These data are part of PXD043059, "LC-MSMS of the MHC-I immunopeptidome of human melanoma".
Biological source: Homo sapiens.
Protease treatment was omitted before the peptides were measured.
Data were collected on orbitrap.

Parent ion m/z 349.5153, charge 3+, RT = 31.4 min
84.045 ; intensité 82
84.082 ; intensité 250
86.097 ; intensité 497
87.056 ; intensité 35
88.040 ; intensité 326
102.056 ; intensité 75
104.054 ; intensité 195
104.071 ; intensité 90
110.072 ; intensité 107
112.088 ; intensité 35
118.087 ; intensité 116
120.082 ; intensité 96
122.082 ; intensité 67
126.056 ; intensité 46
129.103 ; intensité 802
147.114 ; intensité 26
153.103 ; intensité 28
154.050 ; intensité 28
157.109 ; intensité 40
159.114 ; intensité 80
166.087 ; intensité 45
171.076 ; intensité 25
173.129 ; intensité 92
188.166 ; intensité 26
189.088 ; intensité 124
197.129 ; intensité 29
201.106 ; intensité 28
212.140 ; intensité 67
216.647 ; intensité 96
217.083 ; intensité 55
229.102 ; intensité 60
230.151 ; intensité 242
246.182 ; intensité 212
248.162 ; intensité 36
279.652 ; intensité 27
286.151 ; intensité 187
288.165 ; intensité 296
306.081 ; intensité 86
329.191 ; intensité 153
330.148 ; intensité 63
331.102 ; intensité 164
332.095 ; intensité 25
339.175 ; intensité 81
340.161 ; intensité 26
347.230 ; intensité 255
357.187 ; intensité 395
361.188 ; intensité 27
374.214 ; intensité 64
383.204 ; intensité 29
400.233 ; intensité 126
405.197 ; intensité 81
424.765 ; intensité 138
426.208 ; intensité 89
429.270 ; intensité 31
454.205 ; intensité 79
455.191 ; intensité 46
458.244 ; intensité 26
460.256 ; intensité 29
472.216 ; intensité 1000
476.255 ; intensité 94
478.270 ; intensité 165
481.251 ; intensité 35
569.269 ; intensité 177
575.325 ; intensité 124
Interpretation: READPMTKV (confident)
Formula: C43H75N13O15S
Error: +1.4 ppm
Share of listed intensity explained: 59%
From protein: Synaptobrevin homolog YKT6 (YKT6, O15498)
Position in protein: 134-142
Observed mass: 1045.524 Da
Order taken from the database: R1-E2
Labelled peaks: 472.22 b4, 357.19 b3, 88.04 D immonium, 288.17 y5^2+, 347.23 y3, 84.08 K-NH3 immonium, 230.15 internal-TK, 246.18 y2, 104.05 M immonium, 286.15 b2, 569.27 b5, 478.27 y4, 329.19 a3, 575.33 y5, 118.09 y1, 84.05 E-H2O immonium, 339.18 b3-H2O, 454.21 b4-H2O, 102.06 E immonium, 212.14 internal-TK-H2O, 330.15 internal-PMT, 229.10 internal-PM, 455.19 b4-NH3, 112.09 R-NH3 immonium, 460.26 y4-H2O, 201.11 internal-PM-CO, 361.19 internal-MTK, 279.65 y5-NH3^2+, 458.24 internal-PMTK, 340.16 b3-NH3